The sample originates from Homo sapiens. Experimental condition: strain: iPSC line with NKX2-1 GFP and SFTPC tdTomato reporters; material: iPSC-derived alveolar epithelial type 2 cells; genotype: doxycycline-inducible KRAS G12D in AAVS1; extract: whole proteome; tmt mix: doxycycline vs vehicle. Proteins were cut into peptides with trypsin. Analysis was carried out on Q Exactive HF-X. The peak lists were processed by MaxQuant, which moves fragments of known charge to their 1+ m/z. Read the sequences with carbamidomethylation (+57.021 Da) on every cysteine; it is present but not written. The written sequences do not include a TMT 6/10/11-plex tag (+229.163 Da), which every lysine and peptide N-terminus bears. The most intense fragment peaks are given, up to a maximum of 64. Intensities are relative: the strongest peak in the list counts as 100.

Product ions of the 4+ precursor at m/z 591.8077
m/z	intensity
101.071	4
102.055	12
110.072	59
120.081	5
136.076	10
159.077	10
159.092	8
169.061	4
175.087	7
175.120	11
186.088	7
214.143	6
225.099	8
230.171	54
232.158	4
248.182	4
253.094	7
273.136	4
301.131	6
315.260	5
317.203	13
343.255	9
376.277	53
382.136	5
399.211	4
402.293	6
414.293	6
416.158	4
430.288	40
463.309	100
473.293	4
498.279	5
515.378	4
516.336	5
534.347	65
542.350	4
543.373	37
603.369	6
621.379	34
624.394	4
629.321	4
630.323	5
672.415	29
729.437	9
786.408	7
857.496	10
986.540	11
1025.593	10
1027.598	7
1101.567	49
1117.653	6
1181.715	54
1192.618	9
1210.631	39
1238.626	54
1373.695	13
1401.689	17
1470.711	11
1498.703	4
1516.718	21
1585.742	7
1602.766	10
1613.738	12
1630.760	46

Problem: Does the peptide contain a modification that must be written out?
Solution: Yes. What should be reported: deamidation on N11.

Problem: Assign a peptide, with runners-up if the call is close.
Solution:
  SLLEGQEDHYN[Deamidated]NLSASK (0.85)
  SLLEGQEDHYNN[Deamidated]LSASK (0.10)
The fragments leave the site open.

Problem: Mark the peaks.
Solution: y1 = 376.277 | y2 = 463.309 | y2²⁺ = 232.158 | y3 = 534.347 | y4 = 621.379 | b1 = 317.203 | b2 = 430.288 | b3 = 543.373 | b4 = 672.415 | b5 = 729.437 | b6 = 857.496 | b7 = 986.540 | b8 = 1101.567 | b9 = 1238.626 | b10 = 1401.689 | b11 = 1516.718 | b12 = 1630.760 | y3-H2O = 516.336 | y4-H2O = 603.369 | b11-H2O = 1498.703 | b12-NH3 = 1613.738 | a2 = 402.293 | a3 = 515.378 | a9 = 1210.631 | a10 = 1373.695 | a12 = 1602.766 | internal SA = 159.077 | internal GQ = 186.088 | internal DH-CO = 225.099 | internal DH = 253.094 | internal HY-CO = 273.136 | internal HY = 301.131 | internal EDH = 382.136 | internal DHY = 416.158 | Q immonium = 101.071 | E immonium = 102.055 | H immonium = 110.072 | Y immonium = 136.076 | cleaved tag = 230.171

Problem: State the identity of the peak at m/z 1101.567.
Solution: The peak at m/z 1101.567 is b8: the first 8 residues (SLLEGQED), charge 1+.